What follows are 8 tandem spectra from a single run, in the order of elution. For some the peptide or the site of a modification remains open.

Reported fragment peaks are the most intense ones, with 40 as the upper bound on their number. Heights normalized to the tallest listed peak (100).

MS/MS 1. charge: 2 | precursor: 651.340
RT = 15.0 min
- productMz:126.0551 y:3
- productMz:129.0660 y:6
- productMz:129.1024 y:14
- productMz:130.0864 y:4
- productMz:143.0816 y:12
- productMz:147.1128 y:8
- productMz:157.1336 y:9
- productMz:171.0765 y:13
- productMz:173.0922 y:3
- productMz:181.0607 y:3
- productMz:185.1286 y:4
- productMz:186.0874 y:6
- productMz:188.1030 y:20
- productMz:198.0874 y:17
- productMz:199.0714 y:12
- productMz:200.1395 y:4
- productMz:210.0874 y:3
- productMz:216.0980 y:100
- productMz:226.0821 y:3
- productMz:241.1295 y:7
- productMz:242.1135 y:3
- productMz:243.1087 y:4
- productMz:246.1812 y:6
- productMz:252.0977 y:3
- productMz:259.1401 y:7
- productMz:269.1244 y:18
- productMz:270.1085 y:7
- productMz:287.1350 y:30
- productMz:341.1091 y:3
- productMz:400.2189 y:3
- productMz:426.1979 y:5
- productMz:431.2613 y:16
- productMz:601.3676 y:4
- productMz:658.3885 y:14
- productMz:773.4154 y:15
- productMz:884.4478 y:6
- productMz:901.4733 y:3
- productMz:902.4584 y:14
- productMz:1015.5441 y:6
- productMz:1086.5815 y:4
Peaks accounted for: 147.1128 y1 +K | 246.1812 y2 +V | 431.2613 y4 +GQ | 601.3676 y6 +GI | 658.3885 y7 +G | 773.4154 y8 +N(deam) | 902.4584 y9 +E | 1015.5441 y10 +I | 1086.5815 y11 +A | 216.0980 b2 +NT | 287.1350 b3 +A | 400.2189 b4 +I | 129.1024 y1-H2O | 130.0864 y1-NH3 | 884.4478 y9-H2O | 198.0874 b2-H2O | 199.0714 b2-NH3 | 269.1244 b3-H2O | 270.1085 b3-NH3 | 188.1030 a2 | 259.1401 a3 | 157.1336 int. AI-CO | 173.0922 int. TA | 185.1286 int. AI | 186.0874 int. GQ
Sequences that fit:
1. NTAIEN(deam)GGIGQVK - firm, 99%
Intensity explained: 82%
Backbone bonds with an ion: 9 of 12
Protein's organism: Vibrio anguillarum
Residues the ladder does not order: N1-T2, G8-I9, G10-Q11

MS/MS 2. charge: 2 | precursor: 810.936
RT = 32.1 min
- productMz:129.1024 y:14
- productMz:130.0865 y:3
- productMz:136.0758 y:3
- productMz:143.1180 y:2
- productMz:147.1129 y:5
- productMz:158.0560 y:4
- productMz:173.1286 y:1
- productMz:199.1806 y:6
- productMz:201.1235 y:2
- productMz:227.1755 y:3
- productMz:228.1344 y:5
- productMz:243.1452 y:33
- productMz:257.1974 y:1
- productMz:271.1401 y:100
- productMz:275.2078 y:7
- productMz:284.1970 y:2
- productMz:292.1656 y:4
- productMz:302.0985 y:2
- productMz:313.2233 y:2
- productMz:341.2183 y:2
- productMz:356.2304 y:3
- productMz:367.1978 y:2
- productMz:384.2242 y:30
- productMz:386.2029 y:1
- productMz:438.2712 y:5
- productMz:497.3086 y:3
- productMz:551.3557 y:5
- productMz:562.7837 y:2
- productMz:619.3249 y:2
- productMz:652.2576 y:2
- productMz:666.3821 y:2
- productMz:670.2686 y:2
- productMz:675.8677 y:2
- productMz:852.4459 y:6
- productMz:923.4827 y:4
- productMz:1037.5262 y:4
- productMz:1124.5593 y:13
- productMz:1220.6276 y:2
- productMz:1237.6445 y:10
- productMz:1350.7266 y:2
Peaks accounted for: 147.1129 y1 +K | 275.2078 y2 +K | 438.2712 y3 +Y | 551.3557 y4 +L | 666.3821 y5 +D | 852.4459 y7 +GE | 923.4827 y8 +A | 1037.5262 y9 +N | 1124.5593 y10 +S | 562.7837 y10++ | 1237.6445 y11 +L | 619.3249 y11++ | 1350.7266 y12 +I | 675.8677 y12++ | 158.0560 b2 +(carb)-GG | 271.1401 b3 +L | 384.2242 b4 +I | 497.3086 b5 +L | 129.1024 y1-H2O | 130.0865 y1-NH3 | 257.1974 y2-H2O | 243.1452 a3 | 356.2304 a4 | 173.1286 int. LS-CO | 199.1806 int. LI-CO | 201.1235 int. LS | 227.1755 int. LI | 284.1970 int. GLI | 292.1656 int. YK | 302.0985 int. GED | 386.2029 int. LSNA | 136.0758 Y immonium
Sequences that fit:
1. (carb)-GGLILSNAGEDLYKK - good, 85%
Intensity explained: 94%
Backbone bonds with an ion: 12 of 14
Protein's organism: Vibrio anguillarum
Residues the ladder does not order: G1-G2, G9-E10

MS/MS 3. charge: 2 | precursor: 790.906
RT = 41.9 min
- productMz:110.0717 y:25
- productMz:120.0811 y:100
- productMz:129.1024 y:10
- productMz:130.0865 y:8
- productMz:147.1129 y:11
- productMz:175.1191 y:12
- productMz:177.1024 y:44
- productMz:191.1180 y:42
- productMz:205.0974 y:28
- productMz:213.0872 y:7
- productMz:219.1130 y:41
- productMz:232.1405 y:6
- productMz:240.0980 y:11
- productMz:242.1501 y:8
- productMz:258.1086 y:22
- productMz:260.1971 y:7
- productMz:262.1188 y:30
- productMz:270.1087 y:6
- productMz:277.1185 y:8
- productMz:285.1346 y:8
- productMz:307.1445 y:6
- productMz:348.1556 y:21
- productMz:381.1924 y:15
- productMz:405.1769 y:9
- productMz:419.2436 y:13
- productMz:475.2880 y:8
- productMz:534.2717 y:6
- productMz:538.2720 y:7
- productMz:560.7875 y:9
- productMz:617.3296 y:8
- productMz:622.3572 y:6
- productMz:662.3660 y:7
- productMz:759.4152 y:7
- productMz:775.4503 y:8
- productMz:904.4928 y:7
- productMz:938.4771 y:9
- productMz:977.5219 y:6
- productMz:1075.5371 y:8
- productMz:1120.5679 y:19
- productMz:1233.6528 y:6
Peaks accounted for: 175.1191 y1 +R | 419.2436 y3 +LM | 534.2717 y4 +D | 662.3660 y5 +K | 775.4503 y6 +L | 904.4928 y7 +E | 1120.5679 y9 +SE | 560.7875 y9++ | 1233.6528 y10 +L | 617.3296 y10++ | 219.1130 b2 +AF | 348.1556 b3 +E | 191.1180 a2 | 277.1185 int. FE | 120.0811 F immonium
Sequences that fit:
1. AFELSEELKDLMR - firm, 99%
Intensity explained: 50%
Backbone bonds with an ion: 9 of 12
Protein's organism: Vibrio anguillarum
Residues the ladder does not order: A1-F2, S5-E6, L11-M12

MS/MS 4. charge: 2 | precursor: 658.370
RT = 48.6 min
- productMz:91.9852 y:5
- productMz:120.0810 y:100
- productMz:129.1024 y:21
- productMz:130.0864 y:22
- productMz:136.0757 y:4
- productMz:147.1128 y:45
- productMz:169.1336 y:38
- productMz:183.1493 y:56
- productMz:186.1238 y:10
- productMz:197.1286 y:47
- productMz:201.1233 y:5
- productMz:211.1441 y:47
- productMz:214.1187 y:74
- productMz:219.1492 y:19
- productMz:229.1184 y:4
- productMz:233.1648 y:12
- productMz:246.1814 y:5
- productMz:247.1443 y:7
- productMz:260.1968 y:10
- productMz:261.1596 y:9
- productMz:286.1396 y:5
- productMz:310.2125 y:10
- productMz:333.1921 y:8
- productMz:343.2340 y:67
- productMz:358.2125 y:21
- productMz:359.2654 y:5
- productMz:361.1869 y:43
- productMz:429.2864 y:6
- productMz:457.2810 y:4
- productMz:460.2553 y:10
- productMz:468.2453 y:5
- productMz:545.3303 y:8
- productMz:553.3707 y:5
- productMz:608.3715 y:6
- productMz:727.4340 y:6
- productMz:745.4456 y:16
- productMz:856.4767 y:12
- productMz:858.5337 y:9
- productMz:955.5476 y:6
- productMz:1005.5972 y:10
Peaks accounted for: 147.1128 y1 +K | 246.1814 y2 +V | 343.2340 y3 +P | 553.3707 y5 +PI | 727.4340 y7 +SS | 856.4767 y8 +E | 955.5476 y9 +V | 214.1187 b2 +(carb)-GL | 361.1869 b3 +F | 460.2553 b4 +V | 129.1024 y1-H2O | 130.0864 y1-NH3 | 186.1238 a2 | 333.1921 a3 | 169.1336 int. PV-CO | 183.1493 int. PI-CO | 197.1286 int. PV | 201.1233 int. VE-CO | 211.1441 int. PI | 219.1492 int. FV-CO | 229.1184 int. VE | 233.1648 int. LF-CO | 247.1443 int. FV | 261.1596 int. LF | 310.2125 int. IPV | 120.0810 F immonium
Sequences that fit:
1. (carb)-GLFVESSPIPVK - good, 85%
Intensity explained: 86%
Backbone bonds with an ion: 8 of 11
Protein's organism: Vibrio anguillarum
Residues the ladder does not order: G1-L2, P8-I9

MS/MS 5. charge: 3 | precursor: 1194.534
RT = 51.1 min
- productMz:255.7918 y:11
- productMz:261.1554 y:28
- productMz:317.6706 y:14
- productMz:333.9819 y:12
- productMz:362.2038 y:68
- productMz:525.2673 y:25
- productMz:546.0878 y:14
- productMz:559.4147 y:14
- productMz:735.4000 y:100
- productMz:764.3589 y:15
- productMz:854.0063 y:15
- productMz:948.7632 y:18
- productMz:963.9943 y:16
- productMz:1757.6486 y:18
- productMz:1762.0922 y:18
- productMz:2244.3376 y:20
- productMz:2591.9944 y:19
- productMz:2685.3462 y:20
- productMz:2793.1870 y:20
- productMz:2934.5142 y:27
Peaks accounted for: 261.1554 y3 +GGK | 362.2038 y4 +T | 525.2673 y5 +Y | 735.4000 y7 +PL
Sequences that fit:
1. YGDESNDNSNSQGDYNDFNVGINLNVPLYTGGK isolated at M+1 - tentative, 50%

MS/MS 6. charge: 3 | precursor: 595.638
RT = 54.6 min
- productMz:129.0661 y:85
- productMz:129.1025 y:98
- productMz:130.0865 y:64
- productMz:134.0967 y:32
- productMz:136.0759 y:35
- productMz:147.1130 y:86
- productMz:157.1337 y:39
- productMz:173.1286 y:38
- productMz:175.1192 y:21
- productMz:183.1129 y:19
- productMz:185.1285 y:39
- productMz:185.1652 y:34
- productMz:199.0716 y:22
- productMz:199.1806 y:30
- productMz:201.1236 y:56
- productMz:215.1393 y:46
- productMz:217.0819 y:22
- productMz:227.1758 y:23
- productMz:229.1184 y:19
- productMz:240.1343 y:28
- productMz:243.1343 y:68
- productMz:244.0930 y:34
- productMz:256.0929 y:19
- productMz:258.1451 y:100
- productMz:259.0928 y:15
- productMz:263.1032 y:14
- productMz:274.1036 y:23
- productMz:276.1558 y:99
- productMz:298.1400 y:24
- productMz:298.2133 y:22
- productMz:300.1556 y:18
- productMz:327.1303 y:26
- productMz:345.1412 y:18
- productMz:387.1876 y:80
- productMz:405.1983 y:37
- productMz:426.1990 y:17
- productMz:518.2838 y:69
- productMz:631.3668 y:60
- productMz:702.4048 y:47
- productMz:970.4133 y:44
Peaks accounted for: 147.1130 y1 +K | 276.1558 y2 +E | 405.1983 y3 +E | 518.2838 y4 +L | 631.3668 y5 +L | 702.4048 y6 +A | 129.0661 b2 +AG | 244.0930 b3 +D | 345.1412 b4 +T | 970.4133 b9 | 129.1025 y1-H2O | 130.0865 y1-NH3 | 258.1451 y2-H2O | 387.1876 y3-H2O | 327.1303 b4-H2O | 426.1990 b5-H2O | 157.1337 int. LA-CO | 173.1286 int. TV-CO | 183.1129 int. TV-H2O | 185.1285 int. LA | 199.0716 int. DT-H2O | 199.1806 int. LL-CO | 201.1236 int. TV | 215.1393 int. IE-CO | 217.0819 int. DT | 227.1758 int. LL | 243.1343 int. IE | 256.0929 int. GDT-H2O | 259.0928 int. EE | 274.1036 int. GDT | 298.2133 int. LAL
Sequences that fit:
1. AGDTVIEFDLALLEEK with a sodium ion in place of a proton (+21.982 Da) (unlocalised) - good, 90%
Protein's organism: Vibrio anguillarum

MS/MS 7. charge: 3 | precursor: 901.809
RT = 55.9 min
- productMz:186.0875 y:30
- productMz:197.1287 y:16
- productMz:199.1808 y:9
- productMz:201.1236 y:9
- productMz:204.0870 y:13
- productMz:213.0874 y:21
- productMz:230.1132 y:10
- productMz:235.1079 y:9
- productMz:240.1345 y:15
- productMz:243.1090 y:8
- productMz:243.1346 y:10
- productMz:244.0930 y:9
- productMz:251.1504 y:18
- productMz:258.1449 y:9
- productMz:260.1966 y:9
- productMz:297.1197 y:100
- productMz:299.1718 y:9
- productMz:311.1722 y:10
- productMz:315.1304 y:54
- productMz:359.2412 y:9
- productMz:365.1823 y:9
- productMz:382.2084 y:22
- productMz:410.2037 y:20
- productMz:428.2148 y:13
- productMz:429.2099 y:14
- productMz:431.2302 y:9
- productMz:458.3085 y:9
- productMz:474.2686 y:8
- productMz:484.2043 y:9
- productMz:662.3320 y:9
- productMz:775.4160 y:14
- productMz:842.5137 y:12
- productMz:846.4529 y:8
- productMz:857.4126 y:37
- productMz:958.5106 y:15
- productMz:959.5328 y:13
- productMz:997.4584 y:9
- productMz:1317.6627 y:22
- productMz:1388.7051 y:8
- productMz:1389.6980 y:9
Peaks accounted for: 260.1966 y2 +IK | 431.2302 y7++ | 958.5106 y8 +P | 1317.6627 y11 +PDF | 1388.7051 y12 +A | 315.1304 b3 +EGQ | 428.2148 b4 +I | 297.1197 b3-H2O | 410.2037 b4-H2O | 299.1718 int. GQI | 1389.6980 y12 isotope
Sequences that fit:
1. EGQILFTYLHLAPDFPQ(deam)TEELIK - fair, 80%

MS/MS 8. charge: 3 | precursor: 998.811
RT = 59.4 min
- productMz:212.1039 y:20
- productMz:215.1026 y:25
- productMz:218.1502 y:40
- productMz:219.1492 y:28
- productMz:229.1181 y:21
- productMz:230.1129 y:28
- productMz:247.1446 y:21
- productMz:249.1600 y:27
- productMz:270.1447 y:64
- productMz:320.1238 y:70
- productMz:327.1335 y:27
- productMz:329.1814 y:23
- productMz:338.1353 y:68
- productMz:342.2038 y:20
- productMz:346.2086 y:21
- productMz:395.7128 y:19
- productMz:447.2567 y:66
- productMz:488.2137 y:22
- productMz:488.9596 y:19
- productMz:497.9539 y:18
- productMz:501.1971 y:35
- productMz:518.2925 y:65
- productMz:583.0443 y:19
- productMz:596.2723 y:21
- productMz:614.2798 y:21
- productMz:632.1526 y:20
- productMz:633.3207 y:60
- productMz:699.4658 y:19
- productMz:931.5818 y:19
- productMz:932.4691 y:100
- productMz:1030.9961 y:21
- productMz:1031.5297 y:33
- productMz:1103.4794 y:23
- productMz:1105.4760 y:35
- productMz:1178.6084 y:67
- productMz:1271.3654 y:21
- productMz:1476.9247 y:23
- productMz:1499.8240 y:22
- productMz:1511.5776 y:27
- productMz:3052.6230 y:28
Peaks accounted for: 218.1502 y2 +AK | 346.2086 y3 +Q | 447.2567 y4 +T | 518.2925 y5 +A | 633.3207 y6 +D | 932.4691 y9 +GEI | 1031.5297 y10 +V | 1178.6084 y11 +F | 614.2798 b5 | 329.1814 y3-NH3 | 270.1447 b3-H2O | 596.2723 b5-H2O | 212.1039 int. TQ-H2O | 215.1026 int. DV | 219.1492 int. VF-CO | 229.1181 int. LD | 230.1129 int. TQ | 247.1446 int. VF | 320.1238 int. SSY-H2O | 327.1335 int. YY | 338.1353 int. SSY | 342.2038 int. LLD | 501.1971 int. SSYY
Sequences that fit:
1. ISSYYPSSGGC(cam)SELLDVFVGEIDATQAK isolated at M+1 - good, 90%
Intensity explained: 71%
Backbone bonds with an ion: 9 of 27
Residues the ladder does not order: I1-Y5, P6-V17, G20-I22, A27-K28

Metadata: The biological material was derived from Vibrio anguillarum. Proteolysis: trypsin. MS instrument: Q Exactive | fragmentation: HCD.